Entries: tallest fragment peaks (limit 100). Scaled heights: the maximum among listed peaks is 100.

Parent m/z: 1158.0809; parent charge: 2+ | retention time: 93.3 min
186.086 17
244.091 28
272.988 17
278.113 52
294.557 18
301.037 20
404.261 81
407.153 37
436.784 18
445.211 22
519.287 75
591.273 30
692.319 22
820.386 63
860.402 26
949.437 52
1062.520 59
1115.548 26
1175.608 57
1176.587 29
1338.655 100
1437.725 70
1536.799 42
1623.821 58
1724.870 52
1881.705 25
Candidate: ALYNETSVVYLLEWDDRTK
Posterior probability: 99%
Also possible: none
Cleavages seen: 11 of 18 | Source protein: Putative Nitrite oxidoreductase, cytochrome c containing membrane subunit (NITMOv2_3640, A0A0K2GHE3) | Location: 359-377 | Protein's organism: Nitrospira moscoviensis | Observed mass: 2314.147 Da | Order not fixed by the main ion series: A1-E5, W14-D15, R17-K19
Assignments:
244.091: NE internal
278.113: YN internal
404.261: y3
407.153: YNE internal
445.211: b4-NH3
519.287: y4
591.273: b5
692.319: b6
820.386: y6
860.402: b8-H2O
949.437: y7
1062.520: y8
1175.608: y9
1338.655: y10
1437.725: y11
1536.799: y12
1623.821: y13
1724.870: y14

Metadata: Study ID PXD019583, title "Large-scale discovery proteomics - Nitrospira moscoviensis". The sample is from Nitrospira moscoviensis. Proteins were digested with trypsin. Note that the instrument was Q Exactive.